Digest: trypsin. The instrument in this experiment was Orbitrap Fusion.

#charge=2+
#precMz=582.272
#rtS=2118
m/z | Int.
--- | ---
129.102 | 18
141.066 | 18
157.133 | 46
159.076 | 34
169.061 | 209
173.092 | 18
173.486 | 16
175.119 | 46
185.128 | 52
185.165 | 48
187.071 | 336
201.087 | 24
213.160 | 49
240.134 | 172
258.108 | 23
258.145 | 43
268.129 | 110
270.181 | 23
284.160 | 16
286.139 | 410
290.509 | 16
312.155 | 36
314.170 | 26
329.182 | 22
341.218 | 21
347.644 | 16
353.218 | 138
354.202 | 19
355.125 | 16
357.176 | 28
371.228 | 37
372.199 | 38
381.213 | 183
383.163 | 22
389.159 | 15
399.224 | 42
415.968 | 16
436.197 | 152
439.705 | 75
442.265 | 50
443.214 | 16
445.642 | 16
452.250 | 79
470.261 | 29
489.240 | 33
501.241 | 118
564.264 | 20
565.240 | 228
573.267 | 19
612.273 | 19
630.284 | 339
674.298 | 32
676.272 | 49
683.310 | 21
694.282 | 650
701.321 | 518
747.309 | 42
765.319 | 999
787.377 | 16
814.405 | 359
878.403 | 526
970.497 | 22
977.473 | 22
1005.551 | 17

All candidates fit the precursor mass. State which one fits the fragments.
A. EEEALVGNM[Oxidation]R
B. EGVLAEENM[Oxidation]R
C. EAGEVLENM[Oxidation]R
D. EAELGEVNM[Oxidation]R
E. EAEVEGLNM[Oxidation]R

Answer: B

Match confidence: high
Explained peaks: internal LA-CO = 157.133; a2 = 159.076; b2-H2O = 169.061; internal AE-CO = 173.092; y1 = 175.119; internal LA = 185.128; internal VL-CO = 185.165; b2 = 187.071; internal AE = 201.087; internal VL = 213.160; a3 = 258.145; b3-H2O = 268.129; internal GVL = 270.181; b3 = 286.139; internal LAE = 314.170; internal GVLA = 341.218; y5^2+ = 347.644; a4 = 371.228; y3-CH4SO = 372.199; b4-H2O = 381.213; y6^2+ = 383.163; b4 = 399.224; y3 = 436.197; y7^2+ = 439.705; a5 = 442.265; internal LAEE = 443.214; b5-H2O = 452.250; b5 = 470.261; y8^2+ = 489.240; y4-CH4SO = 501.241; y4 = 565.240; prec-H2O^2+ = 573.267; y5-CH4SO = 630.284; y5-H2O = 676.272; y5 = 694.282; y6-CH4SO = 701.321; y6-H2O = 747.309; y6 = 765.319; y7-CH4SO = 814.405; y7 = 878.403; y9-CH4SO = 970.497; y8 = 977.473